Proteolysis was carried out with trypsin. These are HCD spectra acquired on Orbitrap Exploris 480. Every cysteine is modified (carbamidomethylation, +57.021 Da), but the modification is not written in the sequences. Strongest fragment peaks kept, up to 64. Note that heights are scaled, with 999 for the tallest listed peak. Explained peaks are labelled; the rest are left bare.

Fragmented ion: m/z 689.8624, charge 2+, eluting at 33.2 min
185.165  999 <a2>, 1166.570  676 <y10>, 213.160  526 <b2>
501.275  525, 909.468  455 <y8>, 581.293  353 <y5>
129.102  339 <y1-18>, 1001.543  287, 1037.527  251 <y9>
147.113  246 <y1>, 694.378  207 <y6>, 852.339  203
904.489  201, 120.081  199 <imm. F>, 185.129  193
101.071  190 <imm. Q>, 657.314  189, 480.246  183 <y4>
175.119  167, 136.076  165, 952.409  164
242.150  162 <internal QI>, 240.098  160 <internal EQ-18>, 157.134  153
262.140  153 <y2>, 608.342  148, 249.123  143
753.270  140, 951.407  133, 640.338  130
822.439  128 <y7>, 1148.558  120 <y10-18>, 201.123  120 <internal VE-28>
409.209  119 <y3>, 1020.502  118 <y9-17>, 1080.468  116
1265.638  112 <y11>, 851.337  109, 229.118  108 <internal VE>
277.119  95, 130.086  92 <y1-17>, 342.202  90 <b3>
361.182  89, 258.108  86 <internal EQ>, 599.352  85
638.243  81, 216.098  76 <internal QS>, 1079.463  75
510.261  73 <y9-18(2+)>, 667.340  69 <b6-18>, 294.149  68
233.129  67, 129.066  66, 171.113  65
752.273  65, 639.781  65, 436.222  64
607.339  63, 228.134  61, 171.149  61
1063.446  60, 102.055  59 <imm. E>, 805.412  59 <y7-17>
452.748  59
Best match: IVEQSQITAFDK
Match confidence: near certain
Modifications: none | Calculated monoisotopic mass: 1377.7140 Da | Precursor error: -2.7 ppm | Bond coverage: 11 of 11 | Observed mass: 1377.710 Da